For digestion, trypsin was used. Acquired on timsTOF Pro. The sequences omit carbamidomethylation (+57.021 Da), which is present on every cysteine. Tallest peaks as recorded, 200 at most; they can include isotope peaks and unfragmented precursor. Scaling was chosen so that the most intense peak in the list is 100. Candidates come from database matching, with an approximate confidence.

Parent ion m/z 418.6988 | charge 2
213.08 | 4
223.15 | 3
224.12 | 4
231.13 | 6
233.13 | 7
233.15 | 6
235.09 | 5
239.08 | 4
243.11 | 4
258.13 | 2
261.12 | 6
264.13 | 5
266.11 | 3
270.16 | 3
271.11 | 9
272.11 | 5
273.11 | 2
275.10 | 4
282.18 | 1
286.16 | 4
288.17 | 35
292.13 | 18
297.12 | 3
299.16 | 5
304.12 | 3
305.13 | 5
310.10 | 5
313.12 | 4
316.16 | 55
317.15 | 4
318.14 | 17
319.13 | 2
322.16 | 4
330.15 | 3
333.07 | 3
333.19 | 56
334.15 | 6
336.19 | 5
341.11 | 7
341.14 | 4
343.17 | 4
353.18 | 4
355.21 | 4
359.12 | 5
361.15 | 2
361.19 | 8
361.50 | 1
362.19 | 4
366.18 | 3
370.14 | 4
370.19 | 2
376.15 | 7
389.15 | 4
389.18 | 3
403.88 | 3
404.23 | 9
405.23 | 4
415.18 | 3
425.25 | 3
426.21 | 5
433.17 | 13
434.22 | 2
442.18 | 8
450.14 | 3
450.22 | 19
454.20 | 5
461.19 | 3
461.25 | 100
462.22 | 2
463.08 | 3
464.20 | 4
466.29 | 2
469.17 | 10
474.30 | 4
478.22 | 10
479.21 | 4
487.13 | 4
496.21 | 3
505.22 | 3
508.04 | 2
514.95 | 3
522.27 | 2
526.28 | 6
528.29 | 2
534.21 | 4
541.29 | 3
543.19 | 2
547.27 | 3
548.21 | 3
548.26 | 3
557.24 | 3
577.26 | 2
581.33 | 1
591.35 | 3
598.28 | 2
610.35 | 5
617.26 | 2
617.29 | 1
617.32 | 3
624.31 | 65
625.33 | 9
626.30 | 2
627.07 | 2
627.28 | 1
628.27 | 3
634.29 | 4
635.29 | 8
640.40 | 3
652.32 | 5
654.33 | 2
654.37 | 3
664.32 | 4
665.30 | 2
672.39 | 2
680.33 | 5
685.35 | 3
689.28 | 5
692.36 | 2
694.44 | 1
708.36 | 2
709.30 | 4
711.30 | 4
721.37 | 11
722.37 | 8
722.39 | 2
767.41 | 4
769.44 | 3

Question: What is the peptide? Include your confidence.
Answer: DPYGAWK
Posterior probability: 90%
Not ruled out: none close

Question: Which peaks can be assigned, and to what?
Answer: 333.19 is y2+, 404.23 is y3+, 461.25 is y4+, 231.13 is y4++, 624.31 is y5+, 721.37 is y6+, 361.19 is y6++, 213.08 is b2+, 376.15 is b3+, 433.17 is b4+, 316.16 is y2-NH3+, 233.13 is PY-CO internal, 258.13 is AW internal, 261.12 is PY internal, 292.13 is YGA internal, 318.14 is PYG internal, 389.18 is PYGA internal

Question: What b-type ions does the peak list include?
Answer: b2, b3 and b4.

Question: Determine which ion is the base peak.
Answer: m/z 461.25: y4+, the last 4 residues (GAWK), charge 1+.